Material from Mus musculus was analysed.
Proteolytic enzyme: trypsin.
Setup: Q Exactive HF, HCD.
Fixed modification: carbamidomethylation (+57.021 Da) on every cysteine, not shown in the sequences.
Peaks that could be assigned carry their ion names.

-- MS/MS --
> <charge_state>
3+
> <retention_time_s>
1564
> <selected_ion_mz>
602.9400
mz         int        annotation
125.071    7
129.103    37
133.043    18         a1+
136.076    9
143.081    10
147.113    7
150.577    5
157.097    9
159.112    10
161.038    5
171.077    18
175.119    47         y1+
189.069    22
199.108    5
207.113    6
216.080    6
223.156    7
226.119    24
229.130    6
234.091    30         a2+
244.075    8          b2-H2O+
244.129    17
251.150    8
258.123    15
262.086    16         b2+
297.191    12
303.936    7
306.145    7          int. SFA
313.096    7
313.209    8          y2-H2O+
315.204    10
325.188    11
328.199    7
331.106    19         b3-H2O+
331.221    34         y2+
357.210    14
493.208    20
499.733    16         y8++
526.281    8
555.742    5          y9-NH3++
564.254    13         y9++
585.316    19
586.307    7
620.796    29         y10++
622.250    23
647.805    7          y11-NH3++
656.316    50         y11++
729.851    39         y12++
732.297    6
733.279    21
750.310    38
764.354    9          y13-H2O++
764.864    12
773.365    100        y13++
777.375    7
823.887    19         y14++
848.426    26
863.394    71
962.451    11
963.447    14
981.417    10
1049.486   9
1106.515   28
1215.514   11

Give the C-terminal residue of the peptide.
It is arginine (R).

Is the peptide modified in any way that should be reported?
Negative.

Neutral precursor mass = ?
The m/z less the proton mass (1.00728), all multiplied by 3, is 1805.798 Da.

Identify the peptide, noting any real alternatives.
CTSFALESCAHPDRR, confident, 99%
Looks chimeric with: VGSVLQEGCEK/2 at m/z 603.30, with y1+ = 147.113 | b2+ = 157.097 | b3+ = 244.129 | y4+ = 493.208 | y5+ = 622.250 | y6+ = 750.310 | y7+ = 863.394 | y10+ = 1106.515